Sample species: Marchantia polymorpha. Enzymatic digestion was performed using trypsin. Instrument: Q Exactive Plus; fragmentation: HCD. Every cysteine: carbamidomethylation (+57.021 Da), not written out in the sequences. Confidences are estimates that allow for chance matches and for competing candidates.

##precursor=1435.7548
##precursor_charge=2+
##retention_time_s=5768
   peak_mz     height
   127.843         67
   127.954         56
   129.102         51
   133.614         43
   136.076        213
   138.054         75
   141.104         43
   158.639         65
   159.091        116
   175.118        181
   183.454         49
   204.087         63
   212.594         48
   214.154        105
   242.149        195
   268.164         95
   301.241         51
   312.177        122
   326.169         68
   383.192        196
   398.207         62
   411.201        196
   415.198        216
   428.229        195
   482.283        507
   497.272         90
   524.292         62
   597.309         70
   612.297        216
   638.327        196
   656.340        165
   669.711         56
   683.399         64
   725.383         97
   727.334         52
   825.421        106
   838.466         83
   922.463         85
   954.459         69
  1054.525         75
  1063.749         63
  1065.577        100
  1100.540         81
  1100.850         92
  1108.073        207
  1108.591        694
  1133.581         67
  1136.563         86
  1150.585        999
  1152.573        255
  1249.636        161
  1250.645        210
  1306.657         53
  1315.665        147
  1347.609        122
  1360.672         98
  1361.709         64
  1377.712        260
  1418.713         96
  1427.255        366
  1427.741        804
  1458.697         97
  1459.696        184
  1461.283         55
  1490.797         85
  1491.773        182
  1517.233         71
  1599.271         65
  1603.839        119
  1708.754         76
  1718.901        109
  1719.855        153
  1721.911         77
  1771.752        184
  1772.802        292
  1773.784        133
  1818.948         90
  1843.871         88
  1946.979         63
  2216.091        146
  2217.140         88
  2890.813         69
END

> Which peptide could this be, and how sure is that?
QIWLDPATQVDLIQVPVEEVDGLHR
Posterior probability: 99%
Other contenders: none found

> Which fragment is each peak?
{"159.091": "immonium W", "175.118": "y_1", "214.154": "a_2", "242.149": "b_2", "312.177": "y_2", "326.169": "LDP internal", "411.201": "b_3-NH3", "415.198": "WLD internal", "428.229": "b_3", "482.283": "y_4", "497.272": "PATQV internal", "524.292": "b_4-NH3", "597.309": "y_5", "612.297": "PATQVD internal", "638.327": "b_5-H2O", "656.340": "b_5", "825.421": "y_7", "954.459": "y_8", "1108.073": "y_20^2+", "1150.585": "y_10", "1249.636": "y_11", "1250.645": "y_11 isotope", "1306.657": "y_23-NH3^2+", "1360.672": "y_12-NH3", "1377.712": "y_12", "1427.255": "parent-NH3^2+", "1490.797": "y_13", "1603.839": "b_14-H2O", "1718.901": "y_15"}

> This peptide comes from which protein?
Beta-fructofuranosidase (AXG93_411s1070, A0A176VH93), residues 477 to 501; it is shared, with other genes numbering 1.

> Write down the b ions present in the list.
b2, b3 and b5.

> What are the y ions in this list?
y1, y2, y4, y5, y7, y8, y10, y11, y12, y13, y15 and y20.

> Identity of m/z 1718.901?
The m/z 1718.901 peak is y_15, meaning the last 15 residues (DLIQVPVEEVDGLHR), charge 1+.